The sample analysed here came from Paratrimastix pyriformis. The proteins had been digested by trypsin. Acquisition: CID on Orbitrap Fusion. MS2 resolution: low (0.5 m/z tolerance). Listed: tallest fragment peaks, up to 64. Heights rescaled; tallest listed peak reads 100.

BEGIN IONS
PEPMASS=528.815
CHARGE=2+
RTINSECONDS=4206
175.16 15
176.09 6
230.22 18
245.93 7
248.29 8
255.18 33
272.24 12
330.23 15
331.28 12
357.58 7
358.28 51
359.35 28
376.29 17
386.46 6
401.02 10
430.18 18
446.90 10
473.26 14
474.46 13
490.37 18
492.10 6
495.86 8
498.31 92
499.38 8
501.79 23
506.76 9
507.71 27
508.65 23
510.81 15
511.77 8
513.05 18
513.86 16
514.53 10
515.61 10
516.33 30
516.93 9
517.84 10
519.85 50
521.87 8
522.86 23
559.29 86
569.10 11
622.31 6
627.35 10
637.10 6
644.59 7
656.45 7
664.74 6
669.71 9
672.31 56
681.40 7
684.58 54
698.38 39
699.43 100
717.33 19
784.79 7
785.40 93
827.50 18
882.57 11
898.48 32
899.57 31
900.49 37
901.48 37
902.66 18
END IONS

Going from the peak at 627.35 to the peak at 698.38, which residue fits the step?
The difference is 71.03, which corresponds to alanine (A), residue mass 71.04.

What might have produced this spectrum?
(tmt)-EAEILPR
Conf.: secure
Close rivals: none in contention

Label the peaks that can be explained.
m/z 175.16: y1
m/z 272.24: y2
m/z 498.31: y4
m/z 627.35: y5
m/z 698.38: y6
m/z 430.18: b2
m/z 559.29: b3
m/z 672.31: b4
m/z 785.40: b5
m/z 882.57: b6
m/z 681.40: y6-NH3
m/z 519.85: precursor-H2O++
m/z 499.38: y4 isotope

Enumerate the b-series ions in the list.
b2, b3, b4, b5 and b6.

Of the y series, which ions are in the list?
y1, y2, y4, y5 and y6.